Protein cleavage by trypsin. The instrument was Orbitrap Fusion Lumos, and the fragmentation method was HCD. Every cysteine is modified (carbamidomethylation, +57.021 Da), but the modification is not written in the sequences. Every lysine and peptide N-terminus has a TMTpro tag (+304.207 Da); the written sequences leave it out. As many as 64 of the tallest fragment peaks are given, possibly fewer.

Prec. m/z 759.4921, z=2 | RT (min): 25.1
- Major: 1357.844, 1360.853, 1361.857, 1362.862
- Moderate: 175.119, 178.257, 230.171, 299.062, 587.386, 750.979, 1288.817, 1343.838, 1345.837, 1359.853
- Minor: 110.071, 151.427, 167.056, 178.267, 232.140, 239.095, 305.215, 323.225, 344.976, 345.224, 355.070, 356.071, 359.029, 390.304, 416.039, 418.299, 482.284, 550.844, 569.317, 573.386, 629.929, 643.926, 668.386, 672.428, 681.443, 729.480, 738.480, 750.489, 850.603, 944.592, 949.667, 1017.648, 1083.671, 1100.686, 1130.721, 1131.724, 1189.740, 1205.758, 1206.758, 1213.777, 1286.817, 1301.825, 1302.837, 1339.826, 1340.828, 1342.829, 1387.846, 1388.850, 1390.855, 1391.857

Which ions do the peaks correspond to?
175.12 [y1]; 232.14 [y2]; 345.22 [y3]; 482.28 [y4]; 569.32 [y5]; 668.39 [y6]; 1100.69 [y7]; 550.84 [y7(2+)]; 418.30 [b1]; 850.60 [b2]; 949.67 [b3]; 587.39 [b5(2+)]; 643.93 [b6(2+)]; 672.43 [b7(2+)]; 1083.67 [y7-NH3]; 390.30 [a1]; 750.49 [prec-H2O(2+)]; 750.98 [prec-NH3(2+)]; 110.07 [imm H]; 305.22 [whole tag]

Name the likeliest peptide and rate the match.
IKVSHIGR (99%)

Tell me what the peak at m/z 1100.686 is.
At m/z 1100.686 the ion is y7, which denotes the last 7 residues (KVSHIGR), charge 1+.

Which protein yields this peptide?
Myosin-binding protein C, cardiac-type (Mybpc3, O70468), residues 586 to 593.

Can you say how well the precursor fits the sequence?
Calculated m/z 759.4922 implies an error of -0.2 ppm.

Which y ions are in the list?
y1, y2, y3, y4, y5, y6 and y7.